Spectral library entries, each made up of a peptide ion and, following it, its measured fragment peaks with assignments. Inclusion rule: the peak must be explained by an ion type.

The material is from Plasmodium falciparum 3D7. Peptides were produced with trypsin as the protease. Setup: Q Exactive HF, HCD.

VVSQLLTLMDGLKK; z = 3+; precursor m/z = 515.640
129.102 46 y1-H2O
130.086 7 y1-NH3
147.113 13 y1
171.149 100 a2
199.144 29 b2
257.195 4 y2-H2O
275.207 16 y2
297.156 5 int VSQ-H2O
304.094 7 int MDG
310.211 7 int LLT-H2O
311.171 4 int SQL-H2O
315.165 5 int VSQ
328.221 5 int LLT
329.181 38 int SQL
417.179 8 int LMDG
445.312 27 y4
560.339 20 y5
691.377 27 y6
804.468 21 y7
905.511 51 y8
1018.598 32 y9
1131.680 20 y10
Confidence in the match: near certain